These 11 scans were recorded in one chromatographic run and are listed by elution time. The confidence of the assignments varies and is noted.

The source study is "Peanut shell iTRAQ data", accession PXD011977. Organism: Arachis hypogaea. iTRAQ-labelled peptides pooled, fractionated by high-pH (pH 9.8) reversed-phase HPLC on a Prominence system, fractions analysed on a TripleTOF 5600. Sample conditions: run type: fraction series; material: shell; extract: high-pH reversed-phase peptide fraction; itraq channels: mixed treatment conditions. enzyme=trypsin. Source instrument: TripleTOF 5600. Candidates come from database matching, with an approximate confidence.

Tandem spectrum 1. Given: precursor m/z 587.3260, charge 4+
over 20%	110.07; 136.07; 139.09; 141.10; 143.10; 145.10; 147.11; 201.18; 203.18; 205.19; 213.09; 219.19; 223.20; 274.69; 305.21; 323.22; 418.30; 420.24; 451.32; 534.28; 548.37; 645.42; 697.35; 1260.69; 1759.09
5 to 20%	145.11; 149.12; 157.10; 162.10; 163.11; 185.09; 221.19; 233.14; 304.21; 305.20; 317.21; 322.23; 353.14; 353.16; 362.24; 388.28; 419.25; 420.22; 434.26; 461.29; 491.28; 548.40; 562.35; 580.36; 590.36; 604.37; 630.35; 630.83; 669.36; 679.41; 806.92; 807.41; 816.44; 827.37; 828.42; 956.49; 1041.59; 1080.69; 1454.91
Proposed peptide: [+304.2054]-N[+0.9840]NYMK[+304.2054]PDASAPPK[+304.2054]
Match probability: 0.80
Other contenders: [+304.2054]-NN[+0.9840]YMK[+304.2054]PDASAPPK[+304.2054], probability 0.15
Localization is not certain.
Labelled peaks (top candidate):
- y1, 451.32
- y2, 548.37
- y3++, 323.22
- b1, 420.24
- cleaved tag, 305.21
- b2, 534.28
- b5, 1260.69
- Y immonium, 136.07
- y2++, 274.69
- b3, 697.35
- y3, 645.42
- b9-NH3++, 807.41
- b9-H2O++, 806.92

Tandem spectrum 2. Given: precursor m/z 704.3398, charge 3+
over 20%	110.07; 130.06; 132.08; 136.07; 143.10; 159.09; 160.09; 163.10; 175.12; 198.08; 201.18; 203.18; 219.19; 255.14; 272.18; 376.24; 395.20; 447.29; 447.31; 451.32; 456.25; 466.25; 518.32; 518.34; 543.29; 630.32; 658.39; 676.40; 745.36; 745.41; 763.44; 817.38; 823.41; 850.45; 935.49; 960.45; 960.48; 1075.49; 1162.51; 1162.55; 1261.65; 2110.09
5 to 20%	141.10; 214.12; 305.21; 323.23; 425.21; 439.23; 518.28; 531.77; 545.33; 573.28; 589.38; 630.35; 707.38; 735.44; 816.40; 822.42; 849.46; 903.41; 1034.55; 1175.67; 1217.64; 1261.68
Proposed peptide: [+304.2054]-AAAASSWSN[+0.9840]GSADSSPSPR
Match probability: 0.90
Molecular formula: C80[13C]7H135N26[15N]O34
Calculated monoisotopic mass: 2109.9870 Da
Labelled peaks:
- W immonium, 159.09
- y6, 630.32
- b1, 376.24
- b6-H2O, 745.41
- y7, 745.36
- b2, 447.29
- y4, 456.25
- y10, 960.45
- y2-NH3, 255.14
- b3, 518.32
- b5, 676.40
- y1, 175.12
- y12, 1162.51
- b6, 763.44
- b5-H2O, 658.39
- y5, 543.29
- int AAA, 214.12
- cleaved tag, 305.21
- y4-NH3, 439.23
- y9, 903.41

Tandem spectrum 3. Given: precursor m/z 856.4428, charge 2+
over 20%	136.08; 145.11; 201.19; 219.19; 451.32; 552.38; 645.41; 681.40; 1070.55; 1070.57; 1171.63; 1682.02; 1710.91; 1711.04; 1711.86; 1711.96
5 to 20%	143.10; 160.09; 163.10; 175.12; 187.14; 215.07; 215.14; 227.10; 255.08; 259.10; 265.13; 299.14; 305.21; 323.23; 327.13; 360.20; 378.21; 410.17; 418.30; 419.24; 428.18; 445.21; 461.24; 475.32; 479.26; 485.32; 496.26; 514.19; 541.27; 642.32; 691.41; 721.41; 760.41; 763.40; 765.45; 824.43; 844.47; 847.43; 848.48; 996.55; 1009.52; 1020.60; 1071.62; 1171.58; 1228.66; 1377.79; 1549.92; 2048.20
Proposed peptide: LTYYTPEYETK[+304.2054]
Match probability: 0.99
Molecular formula: C73[13C]7H118N15[15N]O25
Calculated monoisotopic mass: 1710.8659 Da
Labelled peaks:
- y6, 1070.57
- Y immonium, 136.08
- y1, 451.32
- y3, 681.40
- y7, 1171.63
- y2, 552.38
- b3-H2O, 360.20
- b3, 378.21
- b5, 642.32
- b2, 215.14
- int TYY, 428.18
- b4, 541.27
- y4, 844.47
- prec-H2O++, 847.43
- a2, 187.14

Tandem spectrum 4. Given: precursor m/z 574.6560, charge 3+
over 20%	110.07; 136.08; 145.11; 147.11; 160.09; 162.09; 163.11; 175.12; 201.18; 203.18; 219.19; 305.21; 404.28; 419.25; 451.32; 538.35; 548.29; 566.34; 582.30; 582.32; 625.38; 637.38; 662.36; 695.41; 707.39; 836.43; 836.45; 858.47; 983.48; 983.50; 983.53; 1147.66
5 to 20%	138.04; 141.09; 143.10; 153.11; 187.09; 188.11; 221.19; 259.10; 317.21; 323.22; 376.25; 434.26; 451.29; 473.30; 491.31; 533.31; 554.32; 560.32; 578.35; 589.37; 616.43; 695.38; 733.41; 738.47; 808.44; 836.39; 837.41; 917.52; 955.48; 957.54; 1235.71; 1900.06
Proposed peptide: [+304.2054]-VSSEEFISSK[+304.2054] isolated at M+1
Match probability: 0.99
Molecular formula: C62[13C]14H125N17[15N]2O25
Calculated monoisotopic mass: 1719.9504 Da
Labelled peaks:
- y3, 625.38
- y1, 451.32
- b5, 836.43
- y2, 538.35
- b1, 404.28
- cleaved tag, 305.21
- b6, 983.50
- b4, 707.39
- a5, 808.44
- b2, 491.31
- y4, 738.47
- y5-H2O++, 434.26
- b3, 578.35
- b2-H2O, 473.30

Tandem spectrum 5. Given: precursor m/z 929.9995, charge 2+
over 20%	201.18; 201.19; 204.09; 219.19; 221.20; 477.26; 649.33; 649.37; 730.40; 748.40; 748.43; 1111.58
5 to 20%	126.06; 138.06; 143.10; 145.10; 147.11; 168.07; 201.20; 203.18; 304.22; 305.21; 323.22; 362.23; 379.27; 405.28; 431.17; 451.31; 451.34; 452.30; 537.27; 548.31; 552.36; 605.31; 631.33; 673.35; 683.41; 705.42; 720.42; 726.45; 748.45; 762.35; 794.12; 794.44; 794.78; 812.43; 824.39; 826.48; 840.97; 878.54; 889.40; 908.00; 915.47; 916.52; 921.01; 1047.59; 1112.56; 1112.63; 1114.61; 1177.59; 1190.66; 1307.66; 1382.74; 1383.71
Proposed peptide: [+304.2054]-GN[+0.9840]ATVPAMEMTK[+304.2054]
Match probability: 0.99
Molecular formula: C65[13C]14H135N19[15N]2O25S2
Calculated monoisotopic mass: 1857.9790 Da
Labelled peaks:
- b2, 477.26
- b5, 748.40
- y7, 1111.58
- b5-H2O, 730.40
- b7, 916.52
- a5, 720.42
- b4-H2O, 631.33
- b1, 362.23
- b3, 548.31
- y3, 683.41
- y10, 1382.74
- y2, 552.36
- y4, 812.43
- cleaved tag, 305.21
- y4-H2O, 794.44

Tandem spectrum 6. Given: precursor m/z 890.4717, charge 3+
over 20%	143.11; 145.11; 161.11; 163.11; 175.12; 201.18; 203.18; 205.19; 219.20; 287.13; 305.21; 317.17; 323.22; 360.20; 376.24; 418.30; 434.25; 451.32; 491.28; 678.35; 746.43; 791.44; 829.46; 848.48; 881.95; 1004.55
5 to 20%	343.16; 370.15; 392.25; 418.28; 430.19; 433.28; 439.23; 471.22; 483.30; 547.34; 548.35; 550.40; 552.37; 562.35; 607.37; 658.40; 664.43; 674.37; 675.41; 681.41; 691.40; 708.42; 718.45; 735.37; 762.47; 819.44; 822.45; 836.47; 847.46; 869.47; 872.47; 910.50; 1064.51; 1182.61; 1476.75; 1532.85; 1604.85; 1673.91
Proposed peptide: [+304.2054]-LEQATITGGSGNVEATGN[+0.9840]NVK[+304.2054]
Match probability: 0.20
Other contenders: [+304.2054]-LEQATITGGSGN[+0.9840]VEATGNNVK[+304.2054], probability 0.15; [+304.2054]-LEQATITGGSGNVEATGNNVK[+304.2054] isolated at M+1, probability 0.05
Labelled peaks (top candidate):
- y1, 451.32
- b4, 746.43
- b5-H2O, 829.46
- b1, 418.30
- y5-NH3, 819.44
- y12-H2O, 1476.75
- y5, 836.47
- y3, 664.43
- int NVE, 343.16
- b2, 547.34
- b3, 675.41
- b13, 1532.85

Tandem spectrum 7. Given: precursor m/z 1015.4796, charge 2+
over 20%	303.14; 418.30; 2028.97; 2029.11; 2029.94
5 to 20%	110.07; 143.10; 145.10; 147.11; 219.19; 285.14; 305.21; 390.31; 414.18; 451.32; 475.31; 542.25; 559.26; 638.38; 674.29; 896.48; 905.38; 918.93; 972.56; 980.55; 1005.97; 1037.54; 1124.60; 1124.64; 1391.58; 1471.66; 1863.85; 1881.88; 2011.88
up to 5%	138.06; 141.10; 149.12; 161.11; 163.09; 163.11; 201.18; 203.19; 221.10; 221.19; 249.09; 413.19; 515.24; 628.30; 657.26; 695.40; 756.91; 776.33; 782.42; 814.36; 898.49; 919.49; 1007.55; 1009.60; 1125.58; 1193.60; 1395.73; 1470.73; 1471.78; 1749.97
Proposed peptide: [+304.2054]-IGYGSNLDC[+57.0215]AN[+0.9840]QQHF isolated at M+1
Match probability: 0.80
Other contenders: [+304.2054]-IGYGSNLDC[+57.0215]ANQ[+0.9840]QHF isolated at M+1, probability 0.05
Labelled peaks (top candidate):
- b1, 418.30
- y2, 303.14
- cleaved tag, 305.21
- b3, 638.38
- prec-H2O++, 1005.97
- b8, 1124.60
- b14, 1863.85
- y4, 559.26
- y5, 674.29
- b2, 475.31
- y3-NH3, 414.18
- H immonium, 110.07
- b6, 896.48
- y12, 1391.58
- a1, 390.31
- b5, 782.42
- b4, 695.40
- y5-NH3, 657.26

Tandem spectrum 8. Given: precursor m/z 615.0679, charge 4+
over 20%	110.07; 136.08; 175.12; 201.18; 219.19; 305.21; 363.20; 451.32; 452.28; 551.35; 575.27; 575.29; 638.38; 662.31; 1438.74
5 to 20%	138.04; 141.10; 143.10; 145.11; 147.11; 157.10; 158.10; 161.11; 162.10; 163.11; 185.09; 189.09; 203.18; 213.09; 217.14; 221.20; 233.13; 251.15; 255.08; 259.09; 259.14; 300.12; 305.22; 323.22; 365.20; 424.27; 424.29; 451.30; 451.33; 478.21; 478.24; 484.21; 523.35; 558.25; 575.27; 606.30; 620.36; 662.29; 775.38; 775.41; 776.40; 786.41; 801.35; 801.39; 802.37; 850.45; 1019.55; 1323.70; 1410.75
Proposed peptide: [+304.2054]-FVSPN[+0.9840]SHHLNPFLSPDSTR
Match probability: 0.90
Molecular formula: C103[13C]7H165N30[15N]O33
Calculated monoisotopic mass: 2456.2391 Da
Labelled peaks:
- b1, 452.28
- H immonium, 110.07
- y3, 363.20
- b2, 551.35
- y6, 662.31
- y5, 575.27
- y1, 175.12
- b3, 638.38
- b10, 1438.74
- cleaved tag, 305.21
- y7, 775.38
- a1, 424.29
- int SPN[+0.9840], 300.12
- a2, 523.35
- int PN[+0.9840], 213.09
- b5, 850.45
- b8++, 606.30
- y5-NH3, 558.25
- b3-H2O, 620.36
- y2-NH3, 259.14
- y1-NH3, 158.10

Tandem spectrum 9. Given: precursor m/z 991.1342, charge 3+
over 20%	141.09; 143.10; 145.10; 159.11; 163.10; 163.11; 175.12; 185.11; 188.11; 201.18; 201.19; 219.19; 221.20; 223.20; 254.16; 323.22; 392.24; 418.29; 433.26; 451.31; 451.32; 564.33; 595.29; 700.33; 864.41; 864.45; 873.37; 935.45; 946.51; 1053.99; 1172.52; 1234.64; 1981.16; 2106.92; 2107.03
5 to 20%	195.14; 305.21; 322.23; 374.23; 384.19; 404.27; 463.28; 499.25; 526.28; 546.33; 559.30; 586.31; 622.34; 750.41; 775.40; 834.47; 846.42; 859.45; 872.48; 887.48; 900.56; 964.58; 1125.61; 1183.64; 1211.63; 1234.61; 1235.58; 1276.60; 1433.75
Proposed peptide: no peptide assigned

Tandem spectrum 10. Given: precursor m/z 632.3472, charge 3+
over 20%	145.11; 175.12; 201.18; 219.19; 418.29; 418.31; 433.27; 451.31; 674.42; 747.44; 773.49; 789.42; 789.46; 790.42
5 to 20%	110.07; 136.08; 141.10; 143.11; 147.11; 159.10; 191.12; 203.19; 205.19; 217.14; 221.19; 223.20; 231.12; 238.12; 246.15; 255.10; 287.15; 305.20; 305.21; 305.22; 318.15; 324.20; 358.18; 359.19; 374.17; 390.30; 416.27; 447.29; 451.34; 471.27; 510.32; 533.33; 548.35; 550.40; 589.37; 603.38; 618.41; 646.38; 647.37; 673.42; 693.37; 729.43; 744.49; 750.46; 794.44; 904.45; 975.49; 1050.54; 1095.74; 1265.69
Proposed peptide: [+304.2054]-LPTGVFADPFELQR isolated at M+1
Match probability: 0.65
Labelled peaks:
- b1, 418.29
- y6 isotope, 790.42
- y6, 789.42
- y1, 175.12
- y7, 904.45
- b4, 673.42
- y8, 975.49
- a1, 390.30
- cleaved tag, 305.21

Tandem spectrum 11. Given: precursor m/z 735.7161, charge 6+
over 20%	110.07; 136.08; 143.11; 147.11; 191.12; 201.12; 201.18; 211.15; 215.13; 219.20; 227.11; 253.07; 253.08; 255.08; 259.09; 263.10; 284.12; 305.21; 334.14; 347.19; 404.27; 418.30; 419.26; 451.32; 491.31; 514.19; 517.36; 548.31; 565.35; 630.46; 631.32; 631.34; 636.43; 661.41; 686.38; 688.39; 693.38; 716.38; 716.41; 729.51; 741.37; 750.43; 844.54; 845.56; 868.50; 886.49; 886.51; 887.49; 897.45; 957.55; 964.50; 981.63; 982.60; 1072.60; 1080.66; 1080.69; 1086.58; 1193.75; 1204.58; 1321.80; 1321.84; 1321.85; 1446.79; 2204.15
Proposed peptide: [+304.2054]-VIIVDHVLQPEGNDLFDDTGFAFDMMLLAHNAGGK[+304.2054] isolated at M+1
Match probability: 0.60
Other contenders: [+304.2054]-VIIVDHVLQPEGN[+0.9840]DLFDDTGFAFDMMLLAHNAGGK[+304.2054], probability 0.30
The 1 Da shift has two readings: isotope or deamidation.
Labelled peaks (top candidate):
- y1, 451.32
- b6++, 491.31
- H immonium, 110.07
- b2, 517.36
- b5, 844.54
- b7, 1080.69
- b1, 404.27
- b3, 630.46
- y6, 887.49
- b9++, 661.41
- y5, 750.43
- cleaved tag, 305.21
- b8, 1193.75
- y22+++, 897.45
- b4, 729.51
- y11, 1446.79
- b9, 1321.80
- int AFD, 334.14